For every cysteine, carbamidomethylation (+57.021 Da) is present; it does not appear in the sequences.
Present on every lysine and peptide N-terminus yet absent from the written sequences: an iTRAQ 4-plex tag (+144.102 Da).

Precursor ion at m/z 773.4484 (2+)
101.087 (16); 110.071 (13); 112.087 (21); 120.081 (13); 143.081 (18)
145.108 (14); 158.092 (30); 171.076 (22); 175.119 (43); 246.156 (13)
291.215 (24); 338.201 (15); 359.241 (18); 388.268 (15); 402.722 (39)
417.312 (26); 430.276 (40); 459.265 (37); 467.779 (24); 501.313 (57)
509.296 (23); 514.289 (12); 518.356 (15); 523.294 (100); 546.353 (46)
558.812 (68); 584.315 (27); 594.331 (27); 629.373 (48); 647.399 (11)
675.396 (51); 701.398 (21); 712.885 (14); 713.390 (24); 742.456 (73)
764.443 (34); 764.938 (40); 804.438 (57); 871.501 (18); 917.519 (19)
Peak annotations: y1 +R = 175.119; y2 +A = 246.156; y3 +L = 359.241; y4 +A = 430.276; y5 +A = 501.313; y6 +Q = 629.373; y7 +L = 742.456; y8 +E = 871.501; b1 +K = 417.312; b2 +E = 546.353; b3 +E = 675.396; b4 +E = 804.438; b5 +L = 917.519; b5²⁺ = 459.265; b6²⁺ +Q = 523.294; b7²⁺ +A = 558.812; b8²⁺ +A = 594.331; y1-NH3 = 158.092; b6-H2O²⁺ = 514.289; a2 = 518.356; a3 = 647.399; prec-H2O²⁺ = 764.443; prec-NH3²⁺ = 764.938; int(AA) = 143.081; R-NH3 immonium = 112.087
Best candidate: KEEELQAALAR
Confidence: very strong
Modified residues: only the fixed ones
Precursor error: +3.7 ppm
Matched intensity: 75%
Bond coverage: 10 of 10

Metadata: Biological source: Homo sapiens. Sample conditions: material: brain vessel tissue; groups in itraq mix: control and three intracranial aneurysm subgroups (pooled). Protease for the digest: trypsin. The instrument was LTQ Orbitrap, and the fragmentation method was HCD.